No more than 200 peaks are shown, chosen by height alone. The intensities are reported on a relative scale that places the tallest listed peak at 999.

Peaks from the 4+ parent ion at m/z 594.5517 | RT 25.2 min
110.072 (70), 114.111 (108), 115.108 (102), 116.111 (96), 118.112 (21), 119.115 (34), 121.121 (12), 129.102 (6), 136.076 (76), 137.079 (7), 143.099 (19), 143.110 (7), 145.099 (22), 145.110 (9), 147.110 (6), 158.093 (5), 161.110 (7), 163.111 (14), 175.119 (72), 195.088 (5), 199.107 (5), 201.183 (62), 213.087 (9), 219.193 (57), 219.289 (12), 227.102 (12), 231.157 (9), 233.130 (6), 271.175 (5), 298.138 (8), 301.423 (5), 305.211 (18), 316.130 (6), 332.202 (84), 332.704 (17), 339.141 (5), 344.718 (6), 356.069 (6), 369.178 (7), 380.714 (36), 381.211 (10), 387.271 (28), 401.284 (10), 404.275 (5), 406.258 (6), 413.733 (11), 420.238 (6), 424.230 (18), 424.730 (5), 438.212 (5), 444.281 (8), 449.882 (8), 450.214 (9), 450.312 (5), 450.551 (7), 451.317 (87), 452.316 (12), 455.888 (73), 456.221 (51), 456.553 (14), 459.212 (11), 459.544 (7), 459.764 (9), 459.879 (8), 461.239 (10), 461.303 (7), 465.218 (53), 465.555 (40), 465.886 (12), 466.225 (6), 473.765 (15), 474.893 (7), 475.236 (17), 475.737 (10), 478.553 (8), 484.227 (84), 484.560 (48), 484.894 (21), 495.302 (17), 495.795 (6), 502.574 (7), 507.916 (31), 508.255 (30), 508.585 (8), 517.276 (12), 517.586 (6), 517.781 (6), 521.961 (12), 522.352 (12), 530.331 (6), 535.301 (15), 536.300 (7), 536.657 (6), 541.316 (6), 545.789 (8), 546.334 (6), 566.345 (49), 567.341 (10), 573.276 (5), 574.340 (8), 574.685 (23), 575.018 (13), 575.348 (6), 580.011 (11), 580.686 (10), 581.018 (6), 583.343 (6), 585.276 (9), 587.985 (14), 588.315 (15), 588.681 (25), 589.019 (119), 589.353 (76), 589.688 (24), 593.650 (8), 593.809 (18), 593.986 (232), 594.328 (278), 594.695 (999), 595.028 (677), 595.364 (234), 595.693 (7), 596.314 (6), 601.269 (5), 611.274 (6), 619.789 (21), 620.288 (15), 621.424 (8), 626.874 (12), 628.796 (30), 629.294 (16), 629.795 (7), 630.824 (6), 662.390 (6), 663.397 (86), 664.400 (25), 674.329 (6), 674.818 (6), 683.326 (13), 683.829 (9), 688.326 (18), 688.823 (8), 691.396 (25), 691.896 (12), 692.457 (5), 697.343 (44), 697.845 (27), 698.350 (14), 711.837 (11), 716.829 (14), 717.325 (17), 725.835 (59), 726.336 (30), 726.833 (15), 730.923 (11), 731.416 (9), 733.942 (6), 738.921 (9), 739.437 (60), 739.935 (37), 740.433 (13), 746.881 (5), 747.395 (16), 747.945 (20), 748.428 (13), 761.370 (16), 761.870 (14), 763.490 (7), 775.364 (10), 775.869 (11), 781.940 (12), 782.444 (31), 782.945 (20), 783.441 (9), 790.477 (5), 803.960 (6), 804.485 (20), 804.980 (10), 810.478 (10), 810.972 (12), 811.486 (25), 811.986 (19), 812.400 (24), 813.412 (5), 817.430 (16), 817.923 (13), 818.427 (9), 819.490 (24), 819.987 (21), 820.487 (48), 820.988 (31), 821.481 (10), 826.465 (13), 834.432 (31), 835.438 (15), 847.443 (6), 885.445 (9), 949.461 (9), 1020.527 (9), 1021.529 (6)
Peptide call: (+304.21)-TEYNHYGSHGVYPDK(+304.21) (prob. 99%)
Mods: an iTRAQ 8-plex tag on the N-terminus and an iTRAQ 8-plex tag on K15
Formula: C93[13C]14H155N27[15N]2O32
Theoretical neutral mass: 2374.1803 Da
Error: -1.1 ppm
Matched intensity: 25%
Cleavages seen: 12 of 14
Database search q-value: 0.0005
Precursor neutral mass: 2374.178 Da
Cleavage: one end was not made by the enzyme
Residues whose order the peaks leave open: Y3-N4, Y6-G7
Ion assignments: 114.111 = tag reporter; 115.108 = tag reporter; 116.111 = tag reporter; 451.317 = y(1); 663.397 = y(3); 484.227 = b(10)+++; 332.202 = y(3)++; 136.076 = imm. Y; 110.072 = imm. H; 725.835 = b(10)++; 465.218 = b(9)+++; 566.345 = y(2); 484.560 = b(10)+++ isotope; 465.555 = b(9)+++ isotope; 119.115 = tag reporter; 726.336 = b(10)++ isotope; 628.796 = b(8)++; 664.400 = y(3) isotope; 812.400 = b(4); 484.894 = b(10)+++ 2nd isotope; 118.112 = tag reporter; 619.789 = b(8)-H2O++; 688.326 = b(9)-H2O++; 305.211 = tag ion; 332.704 = y(3)++ isotope; 475.236 = b(5)++; 717.325 = b(10)-NH3++; 629.294 = b(8)++ isotope; 726.833 = b(10)++ 2nd isotope; 620.288 = b(8)-H2O++ isotope; 535.301 = b(2); 716.829 = b(10)-H2O++; 826.465 = y(4); 121.121 = tag reporter; 465.886 = b(9)+++ 2nd isotope; 452.316 = y(1) isotope; 775.869 = b(11)++ isotope; 413.733 = y(4)++; 475.737 = b(5)++ isotope; 775.364 = b(11)++; 585.276 = b(7)++; 949.461 = b(5); 688.823 = b(9)-H2O++ isotope; 629.795 = b(8)++ 2nd isotope; 137.079 = imm. Y isotope; 536.300 = b(2) isotope; 406.258 = b(1); 466.225 = b(9)+++ 3rd isotope; 339.141 = internal GSHG

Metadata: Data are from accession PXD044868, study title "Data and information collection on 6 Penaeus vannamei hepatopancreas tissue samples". The sample under study is from Penaeus vannamei. The sample: material: hepatopancreas; treatment: white spot syndrome virus infection; time: 12 h post infection. Digestion: trypsin. Instrument = Q Exactive HF.